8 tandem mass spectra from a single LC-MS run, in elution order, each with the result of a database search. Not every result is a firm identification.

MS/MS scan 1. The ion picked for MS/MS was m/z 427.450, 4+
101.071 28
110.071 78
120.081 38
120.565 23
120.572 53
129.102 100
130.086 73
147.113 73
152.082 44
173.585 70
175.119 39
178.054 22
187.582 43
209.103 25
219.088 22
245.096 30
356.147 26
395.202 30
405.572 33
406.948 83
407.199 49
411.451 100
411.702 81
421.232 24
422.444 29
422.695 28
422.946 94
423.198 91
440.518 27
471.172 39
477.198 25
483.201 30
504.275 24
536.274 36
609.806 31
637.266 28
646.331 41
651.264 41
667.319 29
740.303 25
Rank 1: (+42.01)-HGHDFNREM(+15.99)HQLK 80%
Peak annotations:
- 101.071: imm Q
- 110.071: imm H
- 120.081: imm F
- 129.102: y1-H2O
- 130.086: y1-NH3
- 147.113: y1
- 152.082: a1
- 187.582: b3^2
- 209.103: a2
- 219.088: b2-H2O
- 245.096: b4^2
- 356.147: b3-H2O
- 411.451: precursor-CH4SO^4
- 411.702: precursor-CH4SO^4 13C
- 422.946: precursor-H2O^4
- 423.198: precursor-NH3^4
- 440.518: b10^3
- 471.172: b4-H2O
- 483.201: b11^3
- 504.275: y8-CH4SO^2
- 536.274: y8^2
- 609.806: y9^2
- 651.264: b10-H2O^2
- 667.319: y10^2

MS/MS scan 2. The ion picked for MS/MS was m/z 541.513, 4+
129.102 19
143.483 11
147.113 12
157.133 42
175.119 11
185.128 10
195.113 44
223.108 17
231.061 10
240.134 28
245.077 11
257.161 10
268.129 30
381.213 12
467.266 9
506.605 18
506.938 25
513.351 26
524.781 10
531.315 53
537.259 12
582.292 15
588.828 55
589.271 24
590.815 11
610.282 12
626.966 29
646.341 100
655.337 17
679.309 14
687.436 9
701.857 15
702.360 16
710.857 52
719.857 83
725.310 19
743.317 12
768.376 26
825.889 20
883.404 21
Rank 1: (+57.02)-QVLDDDEDDGFRSTPLRK 50%
Peak annotations:
- 129.102: y1-H2O
- 147.113: y1
- 231.061: int(DD)
- 245.077: int(DE)
- 257.161: a2
- 268.129: b2-NH3
- 381.213: b3-NH3
- 513.351: y4
- 531.315: y9^2
- 537.259: precursor-NH3^4
- 588.828: y10^2
- 589.271: y15^3
- 610.282: b5-H2O
- 626.966: y16^3
- 646.341: y11^2
- 701.857: y12-H2O^2
- 702.360: y12-H2O^2 13C
- 710.857: y12^2
- 725.310: b6-H2O
- 743.317: b6
- 768.376: y13^2
- 825.889: y14^2
- 883.404: y15^2

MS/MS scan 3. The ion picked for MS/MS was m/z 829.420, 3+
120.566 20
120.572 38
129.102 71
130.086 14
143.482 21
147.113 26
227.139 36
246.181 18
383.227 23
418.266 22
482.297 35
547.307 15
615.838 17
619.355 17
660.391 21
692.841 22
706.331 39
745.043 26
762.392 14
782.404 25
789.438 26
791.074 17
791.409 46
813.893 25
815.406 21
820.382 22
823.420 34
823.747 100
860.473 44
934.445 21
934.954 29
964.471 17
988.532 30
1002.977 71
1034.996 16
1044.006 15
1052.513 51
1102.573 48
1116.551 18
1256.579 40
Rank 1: (+26.02)-DLKVHSEEYEKNQAEIEATVK 80%
Peak annotations:
- 129.102: y1-H2O
- 130.086: y1-NH3
- 147.113: y1
- 227.139: a2
- 246.181: y2
- 383.227: b3
- 418.266: y4
- 482.297: b4
- 547.307: y5
- 615.838: y11^2
- 619.355: b5
- 660.391: y6
- 692.841: b11^2
- 782.404: y20^3
- 789.438: y7
- 813.893: b13^2
- 823.420: precursor-H2O^3
- 823.747: precursor-NH3^3
- 860.473: y8
- 934.445: y16^2
- 934.954: y16^2 13C
- 964.471: b8
- 988.532: y9
- 1002.977: y17^2
- 1034.996: b17^2
- 1044.006: y18-NH3^2
- 1052.513: y18^2
- 1102.573: y10
- 1116.551: y19^2
- 1256.579: b10

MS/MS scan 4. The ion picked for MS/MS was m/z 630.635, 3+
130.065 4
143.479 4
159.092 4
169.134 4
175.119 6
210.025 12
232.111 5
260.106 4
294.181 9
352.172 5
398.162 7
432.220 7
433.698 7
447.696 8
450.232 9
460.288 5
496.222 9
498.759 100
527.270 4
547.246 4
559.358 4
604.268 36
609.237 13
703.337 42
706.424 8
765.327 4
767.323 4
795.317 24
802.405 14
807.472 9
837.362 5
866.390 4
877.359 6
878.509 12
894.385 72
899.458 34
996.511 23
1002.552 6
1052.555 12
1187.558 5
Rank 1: NDNAH(+57.02)WVPPVVGDQER 35%; alternatively (+57.02)-NDNAHWVPPVVGDQER 20%; alternatively ND(+57.02)NAHWVPPVVGDQER 15%
Too few site-determining ions to place the modification firmly.
Peak annotations under the best match:
- 159.092: imm W
- 175.119: y1
- 294.181: int(VPP)
- 352.172: y6^2
- 398.162: b6^2
- 432.220: y3
- 447.696: b7^2
- 450.232: y8^2
- 496.222: b8^2
- 498.759: y9^2
- 547.246: y4
- 604.268: y5
- 609.237: b5
- 703.337: y6
- 767.323: a6
- 795.317: b6
- 802.405: y7
- 866.390: a7
- 877.359: b7-NH3
- 894.385: b7
- 899.458: y8
- 996.511: y9
- 1187.558: b10

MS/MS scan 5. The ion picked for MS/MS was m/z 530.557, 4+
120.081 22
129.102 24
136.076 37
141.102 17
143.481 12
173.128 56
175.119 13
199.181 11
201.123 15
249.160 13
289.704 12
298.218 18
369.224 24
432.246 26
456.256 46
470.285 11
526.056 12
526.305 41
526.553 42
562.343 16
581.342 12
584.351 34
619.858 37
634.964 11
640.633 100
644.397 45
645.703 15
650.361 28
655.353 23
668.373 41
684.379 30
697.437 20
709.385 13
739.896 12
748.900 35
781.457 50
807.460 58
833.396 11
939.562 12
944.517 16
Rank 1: KK(+57.02)PLVEEDALEILKSPPR 55%; alternatively K(+57.02)KPLVEEDALEILKSPPR 5%
Too few site-determining ions to place the modification firmly.
Peak annotations under the best match:
- 175.119: y1
- 369.224: y3
- 456.256: y4
- 470.285: y8^2
- 526.056: precursor-H2O^4
- 526.305: precursor-NH3^4
- 526.553: precursor-NH3^4 13C
- 562.343: y10^2
- 584.351: y5
- 619.858: y11^2
- 655.353: b11^2
- 684.379: y12^2
- 697.437: y6
- 739.896: y13-H2O^2
- 748.900: y13^2
- 939.562: y8

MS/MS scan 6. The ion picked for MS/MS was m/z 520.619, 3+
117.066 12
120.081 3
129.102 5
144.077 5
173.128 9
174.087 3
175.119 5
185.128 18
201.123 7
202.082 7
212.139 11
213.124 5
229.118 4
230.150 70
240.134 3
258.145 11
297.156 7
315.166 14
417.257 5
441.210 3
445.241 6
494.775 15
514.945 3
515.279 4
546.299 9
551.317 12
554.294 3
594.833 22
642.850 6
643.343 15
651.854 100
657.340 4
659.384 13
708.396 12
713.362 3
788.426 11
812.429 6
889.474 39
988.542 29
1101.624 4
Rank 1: (+57.02)-SLNSIVTELENKR 80%
Peak annotations:
- 117.066: a1
- 173.128: int(SI-CO)
- 174.087: int(NS-CO)
- 175.119: y1
- 201.123: int(SI)
- 202.082: int(NS)
- 230.150: a2
- 240.134: b2-H2O
- 258.145: b2
- 297.156: int(LNS-H2O)
- 315.166: int(LNS)
- 417.257: y3
- 441.210: b4-H2O
- 445.241: y7^2
- 494.775: y8^2
- 514.945: precursor-NH3^3
- 515.279: precursor-NH3^3 13C
- 546.299: y4
- 551.317: y9^2
- 554.294: b5-H2O
- 594.833: y10^2
- 642.850: y11-H2O^2
- 643.343: y11-NH3^2
- 651.854: y11^2
- 659.384: y5
- 708.396: y12^2
- 788.426: y6
- 889.474: y7
- 988.542: y8
- 1101.624: y9

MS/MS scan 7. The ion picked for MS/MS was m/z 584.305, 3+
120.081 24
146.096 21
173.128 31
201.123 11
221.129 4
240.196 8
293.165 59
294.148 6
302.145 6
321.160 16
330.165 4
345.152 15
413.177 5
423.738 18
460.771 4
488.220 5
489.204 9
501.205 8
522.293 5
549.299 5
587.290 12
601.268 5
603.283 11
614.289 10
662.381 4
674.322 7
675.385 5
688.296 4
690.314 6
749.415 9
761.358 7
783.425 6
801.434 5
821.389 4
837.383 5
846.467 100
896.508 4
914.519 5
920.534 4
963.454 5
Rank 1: no peptide assigned

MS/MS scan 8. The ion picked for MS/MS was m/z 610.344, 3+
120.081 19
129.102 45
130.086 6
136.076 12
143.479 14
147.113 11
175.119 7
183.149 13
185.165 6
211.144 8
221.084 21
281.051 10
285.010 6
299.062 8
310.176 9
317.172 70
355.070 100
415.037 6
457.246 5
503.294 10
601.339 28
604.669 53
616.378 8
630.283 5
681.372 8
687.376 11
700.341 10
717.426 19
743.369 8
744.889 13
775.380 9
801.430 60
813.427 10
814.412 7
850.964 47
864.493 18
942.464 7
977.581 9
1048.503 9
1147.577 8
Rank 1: KVIDLIVQELAQFYK plus a sodium ion in place of a proton (+21.982 Da), site not determined 90%
Protein's organism: Caenorhabditis elegans
Peak annotations:
- 120.081: imm F
- 129.102: y1-H2O
- 130.086: y1-NH3
- 136.076: imm Y
- 147.113: y1
- 211.144: b2-NH3
- 310.176: y2
- 457.246: y3
- 604.669: precursor-NH3^3
- 687.376: y11^2
- 744.889: y12^2
- 801.430: y13^2
- 850.964: y14^2
- 1048.503: y8
- 1147.577: y9

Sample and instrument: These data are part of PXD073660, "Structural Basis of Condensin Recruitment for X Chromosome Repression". This sample is of Caenorhabditis elegans origin. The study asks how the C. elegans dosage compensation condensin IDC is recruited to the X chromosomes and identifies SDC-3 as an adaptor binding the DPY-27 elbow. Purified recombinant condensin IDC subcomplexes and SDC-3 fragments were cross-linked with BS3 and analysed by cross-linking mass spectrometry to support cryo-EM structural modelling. Sample details: treatment: BS3 cross-linking; dose: 0.5 mM BS3; extract: in-gel trypsin digest of cross-linked bands. The proteins underwent trypsin digestion. The mass spectrometer used for acquisition was Orbitrap Ascend.